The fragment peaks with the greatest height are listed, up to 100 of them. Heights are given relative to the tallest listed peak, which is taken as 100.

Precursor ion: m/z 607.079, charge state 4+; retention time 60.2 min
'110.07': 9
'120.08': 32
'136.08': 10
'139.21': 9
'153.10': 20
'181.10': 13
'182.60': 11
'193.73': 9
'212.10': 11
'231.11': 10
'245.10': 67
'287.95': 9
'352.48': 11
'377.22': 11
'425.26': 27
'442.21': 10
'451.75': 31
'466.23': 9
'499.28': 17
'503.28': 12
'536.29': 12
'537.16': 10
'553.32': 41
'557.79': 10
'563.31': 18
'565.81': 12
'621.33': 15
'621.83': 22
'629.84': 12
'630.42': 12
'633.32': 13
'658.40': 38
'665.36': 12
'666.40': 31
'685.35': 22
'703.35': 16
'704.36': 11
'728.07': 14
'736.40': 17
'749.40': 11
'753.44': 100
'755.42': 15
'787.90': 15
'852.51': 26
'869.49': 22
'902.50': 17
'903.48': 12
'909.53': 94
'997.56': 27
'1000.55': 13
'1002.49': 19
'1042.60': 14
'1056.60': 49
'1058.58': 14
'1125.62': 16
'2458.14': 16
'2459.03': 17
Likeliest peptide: PM(ox)PPRPPLPNQQFGVSLQHLR [0.98]
Formula: C109H173N33O28S
Matched intensity: 60%
From protein: Rho GTPase activating protein 1 (Arhgap1, A0A0G2JYR5)
Observed mass: 2424.287 Da
Residues the ladder does not order: P1-M2, P4-L8, P9-Q11, H19-R21
Fragment ions: 110.07 = imm H, 120.08 = imm F, 181.10 = b2-CH4SO, 212.10 = internal PN, 245.10 = b2, 377.22 = y6 2+, 425.26 = y3, 451.75 = b8 2+, 536.29 = y4-NH3, 553.32 = y4, 621.33 = b11 2+, 621.83 = b11 2+ iso1, 658.40 = internal PPRPPL, 666.40 = y5, 685.35 = b12 2+, 736.40 = y6-NH3, 753.44 = y6, 852.51 = y7, 902.50 = b8, 909.53 = y8, 1042.60 = y18 2+, 1056.60 = y9

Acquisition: Sample: Rattus norvegicus. Protein cleavage by trypsin. Acquired on Orbitrap Exploris 480 with HCD.